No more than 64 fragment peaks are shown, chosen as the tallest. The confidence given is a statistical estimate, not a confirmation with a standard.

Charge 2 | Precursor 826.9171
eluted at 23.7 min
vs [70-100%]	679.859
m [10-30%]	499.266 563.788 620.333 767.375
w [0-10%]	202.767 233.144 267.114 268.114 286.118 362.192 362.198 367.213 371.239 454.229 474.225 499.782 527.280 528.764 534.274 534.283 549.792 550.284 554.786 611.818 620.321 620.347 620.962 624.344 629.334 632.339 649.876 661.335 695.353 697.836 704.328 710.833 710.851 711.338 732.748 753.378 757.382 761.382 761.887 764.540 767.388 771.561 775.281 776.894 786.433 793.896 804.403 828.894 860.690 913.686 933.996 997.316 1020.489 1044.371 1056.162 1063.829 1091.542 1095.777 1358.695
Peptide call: MYPGIADRMQKEIT
Est. probability: 90%
Molecular formula: C71H117N19O22S2 | Theoretical neutral mass: 1651.8062 Da | Error: +8.1 ppm | Backbone bonds with an ion: 6 of 13 | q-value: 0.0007 | Observed mass: 1651.820 Da
Fragment ions:
y2: 233.144
a2: 267.114
y3: 362.192
int PGIAD: 454.229
y12++: 679.859
b12++: 710.833
y13++: 761.382
y13++ isotope: 761.887
b13++: 767.375
y9: 1091.542
y12: 1358.695

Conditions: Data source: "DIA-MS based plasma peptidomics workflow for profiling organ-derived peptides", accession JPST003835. Organism: Mus musculus. Conditions of this sample: material: muscle; extract: endogenous peptide extract. Data were acquired on peptides that had not been treated with a protease. The measurements were made on timsTOF HT.